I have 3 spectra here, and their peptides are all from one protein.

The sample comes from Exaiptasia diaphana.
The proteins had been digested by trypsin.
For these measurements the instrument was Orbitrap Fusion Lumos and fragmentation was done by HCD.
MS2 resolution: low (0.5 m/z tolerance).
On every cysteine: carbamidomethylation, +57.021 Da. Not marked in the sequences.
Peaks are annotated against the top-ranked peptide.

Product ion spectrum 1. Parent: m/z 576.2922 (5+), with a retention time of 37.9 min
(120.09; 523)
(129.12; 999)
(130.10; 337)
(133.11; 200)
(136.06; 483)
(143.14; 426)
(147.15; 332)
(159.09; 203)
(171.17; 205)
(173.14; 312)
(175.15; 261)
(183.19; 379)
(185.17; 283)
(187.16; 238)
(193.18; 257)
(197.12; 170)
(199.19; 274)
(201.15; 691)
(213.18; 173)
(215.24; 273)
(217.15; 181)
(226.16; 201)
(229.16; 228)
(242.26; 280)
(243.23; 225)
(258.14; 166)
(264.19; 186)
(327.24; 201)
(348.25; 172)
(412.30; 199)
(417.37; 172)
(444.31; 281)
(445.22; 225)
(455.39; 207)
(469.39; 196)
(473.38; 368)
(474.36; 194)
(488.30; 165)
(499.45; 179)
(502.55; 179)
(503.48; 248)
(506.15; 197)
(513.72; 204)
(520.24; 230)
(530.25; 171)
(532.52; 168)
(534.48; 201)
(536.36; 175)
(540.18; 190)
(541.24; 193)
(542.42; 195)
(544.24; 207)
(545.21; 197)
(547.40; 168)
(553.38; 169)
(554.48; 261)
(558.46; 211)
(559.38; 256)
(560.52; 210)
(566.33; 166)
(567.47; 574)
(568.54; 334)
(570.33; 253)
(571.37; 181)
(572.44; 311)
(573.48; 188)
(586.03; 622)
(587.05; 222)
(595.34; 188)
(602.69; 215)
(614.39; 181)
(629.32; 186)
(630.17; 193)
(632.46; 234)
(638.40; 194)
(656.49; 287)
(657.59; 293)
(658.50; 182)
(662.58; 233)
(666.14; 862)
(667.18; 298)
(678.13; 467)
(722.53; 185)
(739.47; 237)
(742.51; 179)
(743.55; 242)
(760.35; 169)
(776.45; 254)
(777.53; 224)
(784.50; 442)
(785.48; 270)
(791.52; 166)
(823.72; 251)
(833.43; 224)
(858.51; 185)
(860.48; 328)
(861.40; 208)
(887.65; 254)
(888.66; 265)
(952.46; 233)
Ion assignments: y1 +K 147.15; y4 +PTK 473.38; y5 +V 572.44; y7 +PD 784.50; y11 2+ 586.03; y12 2+ +C 666.14; y13 2+ +L 722.53; y15 2+ +DS 823.72; b2 +EV 229.16; y1-H2O 129.12; a2 201.15; Imm-F 120.09; y7 13C 785.48
Shortlist: {"EVSEGKFQVVEDSLCSGNKPDVPTKK": "99%"}

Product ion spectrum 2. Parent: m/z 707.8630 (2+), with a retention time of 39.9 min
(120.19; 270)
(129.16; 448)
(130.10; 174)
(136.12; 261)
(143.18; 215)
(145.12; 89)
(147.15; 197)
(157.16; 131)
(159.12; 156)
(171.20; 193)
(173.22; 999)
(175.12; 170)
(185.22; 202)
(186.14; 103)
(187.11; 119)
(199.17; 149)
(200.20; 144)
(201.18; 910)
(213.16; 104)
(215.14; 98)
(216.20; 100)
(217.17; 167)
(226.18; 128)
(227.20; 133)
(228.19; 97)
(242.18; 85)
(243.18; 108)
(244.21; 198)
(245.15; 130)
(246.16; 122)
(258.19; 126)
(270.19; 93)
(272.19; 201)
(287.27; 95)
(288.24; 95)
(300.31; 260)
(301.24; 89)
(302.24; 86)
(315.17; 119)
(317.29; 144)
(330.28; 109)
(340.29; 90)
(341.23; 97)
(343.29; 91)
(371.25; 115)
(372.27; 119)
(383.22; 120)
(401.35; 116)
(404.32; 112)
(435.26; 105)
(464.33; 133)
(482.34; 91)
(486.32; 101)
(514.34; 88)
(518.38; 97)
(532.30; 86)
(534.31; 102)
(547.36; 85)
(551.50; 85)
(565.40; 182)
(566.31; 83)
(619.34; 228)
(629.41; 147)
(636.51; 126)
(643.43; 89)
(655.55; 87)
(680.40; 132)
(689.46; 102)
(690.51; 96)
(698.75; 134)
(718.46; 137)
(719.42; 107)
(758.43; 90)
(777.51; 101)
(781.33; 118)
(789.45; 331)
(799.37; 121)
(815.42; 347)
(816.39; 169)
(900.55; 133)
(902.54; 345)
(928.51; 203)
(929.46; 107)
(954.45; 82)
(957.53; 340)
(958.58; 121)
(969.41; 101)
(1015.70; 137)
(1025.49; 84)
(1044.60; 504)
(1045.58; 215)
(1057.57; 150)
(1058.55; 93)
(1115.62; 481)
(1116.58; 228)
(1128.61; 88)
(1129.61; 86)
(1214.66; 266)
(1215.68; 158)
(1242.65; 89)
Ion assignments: y1 +K 147.15; y3 +AV 317.29; y4 +F 464.33; y5 +T 565.40; y6 +D 680.40; y8 +GY 900.55; y9 +G 957.53; y10 +S 1044.60; y11 +A 1115.62; y12 +V 1214.66; b2 +TV 201.18; b3 +V 300.31; b4 +A 371.25; y1-H2O 129.16; y5-H2O 547.36; a2 173.22; a3 272.19; a4 343.29; Imm-F 120.19; Imm-Y 136.12; y5 13C 566.31; y9 13C 958.58; y10 13C 1045.58; y11 13C 1116.58; y12 13C 1215.68
Shortlist: {"TVVASGGYDTFAVK": "99%"}

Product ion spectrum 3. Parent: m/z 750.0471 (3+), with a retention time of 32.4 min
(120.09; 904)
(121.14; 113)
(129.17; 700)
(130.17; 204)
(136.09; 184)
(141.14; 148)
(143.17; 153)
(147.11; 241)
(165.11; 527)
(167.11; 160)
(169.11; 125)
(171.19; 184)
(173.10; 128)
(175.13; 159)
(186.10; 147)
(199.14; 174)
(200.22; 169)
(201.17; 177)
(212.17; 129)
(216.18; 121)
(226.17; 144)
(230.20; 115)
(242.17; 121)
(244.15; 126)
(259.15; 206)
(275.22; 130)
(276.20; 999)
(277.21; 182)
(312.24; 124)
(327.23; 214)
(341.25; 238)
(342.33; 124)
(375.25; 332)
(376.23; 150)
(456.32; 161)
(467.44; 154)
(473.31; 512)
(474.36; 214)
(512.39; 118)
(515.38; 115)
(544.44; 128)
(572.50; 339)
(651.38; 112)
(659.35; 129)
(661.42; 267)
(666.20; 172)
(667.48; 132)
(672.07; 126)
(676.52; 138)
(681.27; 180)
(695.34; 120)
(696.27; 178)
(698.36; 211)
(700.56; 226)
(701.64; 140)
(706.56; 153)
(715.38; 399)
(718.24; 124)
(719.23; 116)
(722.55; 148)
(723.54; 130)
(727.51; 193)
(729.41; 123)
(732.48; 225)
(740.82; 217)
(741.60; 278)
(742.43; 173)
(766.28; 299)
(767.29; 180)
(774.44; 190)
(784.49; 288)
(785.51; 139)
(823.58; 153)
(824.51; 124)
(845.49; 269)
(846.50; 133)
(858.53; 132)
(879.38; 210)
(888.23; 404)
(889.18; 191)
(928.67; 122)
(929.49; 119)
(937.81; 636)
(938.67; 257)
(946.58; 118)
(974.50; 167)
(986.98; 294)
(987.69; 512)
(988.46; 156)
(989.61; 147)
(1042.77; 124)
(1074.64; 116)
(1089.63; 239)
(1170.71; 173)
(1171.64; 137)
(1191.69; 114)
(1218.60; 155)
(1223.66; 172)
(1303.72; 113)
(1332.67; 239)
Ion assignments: y1 +K 147.11; y2 +K 275.22; y4 +PT 473.31; y5 +V 572.50; y7 +PD 784.49; y11 1170.71; y13 2+ +LC 722.55; y15 2+ +DS 823.58; y16 2+ +E 888.23; y17 2+ +V 937.81; b2 +FQ 276.20; b3 +V 375.25; b18 2+ 987.69; y1-H2O 129.17; b2-NH3 259.15; b4-H2O or y4-NH3 456.32; Imm-F 120.09; y7 13C 785.51; y11 13C 1171.64
Shortlist: {"FQVVEDSLCSGNKPDVPTKK": "99%"}

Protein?
Peptidase M12B domain-containing protein (A0A913XQI8).

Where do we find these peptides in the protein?
TVVASGGYDTFAVK (685-698), EVSEGKFQVVEDSLCSGNKPDVPTKK (864-889), FQVVEDSLCSGNKPDVPTKK (870-889).

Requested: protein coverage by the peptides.
That is 40 of 1057 residues, so 4%.